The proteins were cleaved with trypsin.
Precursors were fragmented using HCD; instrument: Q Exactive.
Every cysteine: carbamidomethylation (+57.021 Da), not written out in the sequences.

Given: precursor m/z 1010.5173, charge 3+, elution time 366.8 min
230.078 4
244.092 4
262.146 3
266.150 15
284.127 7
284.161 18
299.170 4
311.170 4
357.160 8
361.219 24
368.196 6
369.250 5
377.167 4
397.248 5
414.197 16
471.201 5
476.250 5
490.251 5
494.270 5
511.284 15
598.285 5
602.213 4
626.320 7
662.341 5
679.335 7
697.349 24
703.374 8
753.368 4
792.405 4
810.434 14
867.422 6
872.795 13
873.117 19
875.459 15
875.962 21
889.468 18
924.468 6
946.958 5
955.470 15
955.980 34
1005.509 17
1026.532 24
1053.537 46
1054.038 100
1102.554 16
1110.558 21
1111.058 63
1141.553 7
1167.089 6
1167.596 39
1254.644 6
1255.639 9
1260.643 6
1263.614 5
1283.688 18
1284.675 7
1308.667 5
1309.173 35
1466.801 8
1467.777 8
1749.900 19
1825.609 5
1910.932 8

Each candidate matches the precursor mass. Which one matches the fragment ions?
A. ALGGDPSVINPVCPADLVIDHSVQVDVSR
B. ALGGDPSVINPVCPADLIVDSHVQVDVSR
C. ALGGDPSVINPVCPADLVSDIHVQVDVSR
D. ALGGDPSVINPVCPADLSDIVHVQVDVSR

Answer: A (ALGGDPSVINPVCPADLVIDHSVQVDVSR). Matched b and y ions: 22 for A, 20 for B, 20 for C and 18 for D.

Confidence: 0.99
Annotation:
230.078 int. GGD
262.146 y2
266.150 int. PSV-H2O
284.161 int. PSV
299.170 b4
311.170 int. NPV
357.160 int. PVC
361.219 y3
414.197 b5
471.201 int. NPVC
476.250 y4
511.284 int. PSVIN
598.285 b7
679.335 b8-H2O
697.349 b8
703.374 y6
810.434 b9
875.459 y16++
875.962 y16++ M+1
889.468 y8
924.468 b10
946.958 y17-NH3++
955.470 y17++
1026.532 y9
1053.537 y19++
1054.038 y19++ M+1
1110.558 y20++
1141.553 y10
1167.089 y21++
1254.644 y11
1255.639 y11 M+1
1263.614 b13-NH3
1308.667 y24++
1466.801 y13
1749.900 y16